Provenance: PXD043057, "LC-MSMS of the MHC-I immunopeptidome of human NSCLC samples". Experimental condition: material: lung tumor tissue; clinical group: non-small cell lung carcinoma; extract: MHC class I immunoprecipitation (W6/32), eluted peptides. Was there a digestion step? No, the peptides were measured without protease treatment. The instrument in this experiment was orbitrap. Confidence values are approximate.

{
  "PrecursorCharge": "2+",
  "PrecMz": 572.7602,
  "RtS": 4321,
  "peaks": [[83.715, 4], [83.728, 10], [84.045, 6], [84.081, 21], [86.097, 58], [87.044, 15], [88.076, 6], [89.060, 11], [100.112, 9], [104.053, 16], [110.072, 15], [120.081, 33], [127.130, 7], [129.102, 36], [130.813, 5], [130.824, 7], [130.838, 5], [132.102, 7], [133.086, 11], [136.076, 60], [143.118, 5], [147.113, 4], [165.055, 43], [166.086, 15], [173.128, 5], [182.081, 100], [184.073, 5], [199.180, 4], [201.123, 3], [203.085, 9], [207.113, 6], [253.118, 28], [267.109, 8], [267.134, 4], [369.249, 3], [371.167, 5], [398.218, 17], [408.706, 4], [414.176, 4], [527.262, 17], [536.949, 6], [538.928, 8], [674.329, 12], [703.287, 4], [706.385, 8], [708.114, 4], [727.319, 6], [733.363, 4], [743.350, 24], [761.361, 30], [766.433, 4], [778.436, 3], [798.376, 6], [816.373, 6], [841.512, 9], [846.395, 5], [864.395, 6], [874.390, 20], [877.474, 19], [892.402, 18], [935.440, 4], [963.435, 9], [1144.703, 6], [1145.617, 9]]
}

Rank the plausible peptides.
FLHEFSMAY
Estimated confidence: confident
Close rivals: none

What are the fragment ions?
182.081 (y1) | 136.076 (imm(Y)) | 86.097 (imm(L/I)) | 120.081 (imm(F)) | 761.361 (b6) | 253.118 (y2) | 743.350 (b6-H2O) | 874.390 (b7-H2O) | 892.402 (b7) | 398.218 (b3) | 527.262 (b4) | 104.053 (imm(M)) | 110.072 (imm(H)) | 674.329 (b5) | 203.085 (int. MA) | 963.435 (b8) | 267.109 (int. HE) | 84.045 (imm(E-H2O)) | 935.440 (a8) | 414.176 (int. HEF) | 733.363 (a6)

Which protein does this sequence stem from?
Meiosis regulator and mRNA stability factor 1 (MARF1, Q9Y4F3), residues 1507 to 1515.

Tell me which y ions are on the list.
y1 and y2.